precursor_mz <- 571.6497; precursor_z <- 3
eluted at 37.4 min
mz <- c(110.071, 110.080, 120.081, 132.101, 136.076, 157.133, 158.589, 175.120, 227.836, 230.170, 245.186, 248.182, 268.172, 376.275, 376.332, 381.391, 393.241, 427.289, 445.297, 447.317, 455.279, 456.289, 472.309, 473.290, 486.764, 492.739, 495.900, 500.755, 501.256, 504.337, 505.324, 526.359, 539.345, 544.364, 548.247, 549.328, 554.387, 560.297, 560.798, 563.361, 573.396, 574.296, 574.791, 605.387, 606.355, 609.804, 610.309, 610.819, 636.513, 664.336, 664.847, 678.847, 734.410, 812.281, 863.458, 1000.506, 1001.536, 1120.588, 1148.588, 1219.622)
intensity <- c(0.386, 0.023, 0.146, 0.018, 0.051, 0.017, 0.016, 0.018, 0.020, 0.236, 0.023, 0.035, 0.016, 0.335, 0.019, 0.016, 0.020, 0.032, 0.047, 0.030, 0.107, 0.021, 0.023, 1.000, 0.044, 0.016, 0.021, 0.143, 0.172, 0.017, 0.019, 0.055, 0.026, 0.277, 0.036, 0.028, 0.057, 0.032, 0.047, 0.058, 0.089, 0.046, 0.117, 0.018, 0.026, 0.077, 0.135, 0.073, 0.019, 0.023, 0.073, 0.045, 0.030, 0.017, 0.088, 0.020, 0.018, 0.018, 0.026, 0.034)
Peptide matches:
  (tmt)-YVGGQEHFAHLLI (fairly high)
Modified residues: a TMT 6/10/11-plex tag on the N-terminus
Calculated monoisotopic mass: 1711.9249 Da
Error: +1.4 ppm
Explained intensity: 32%
Cleavages seen: 10 of 12
Organism: Homo sapiens
Observed mass: 1711.927 Da
Peptide ends: one end was not made by the enzyme
Assignments: 110.071 immonium H | 120.081 immonium F | 132.101 y1 | 136.076 immonium Y | 230.170 cleaved tag | 245.186 y2 | 393.241 b1 | 500.755 b7^2+ | 501.256 b7^2+ isotope | 549.328 b3 | 574.296 b8^2+ | 606.355 b4 | 609.804 b9^2+ | 734.410 b5 | 863.458 b6 | 1000.506 b7

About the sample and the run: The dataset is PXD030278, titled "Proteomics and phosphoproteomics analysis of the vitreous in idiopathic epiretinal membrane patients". The sample is from Homo sapiens. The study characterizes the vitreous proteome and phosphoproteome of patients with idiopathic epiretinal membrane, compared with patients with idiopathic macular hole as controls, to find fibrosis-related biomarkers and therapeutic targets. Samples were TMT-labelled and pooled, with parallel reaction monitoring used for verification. Recorded for this sample: material: vitreous humor. Protein digestion was performed with trypsin. The spectra come from Orbitrap Exploris 480, and fragmentation was by HCD.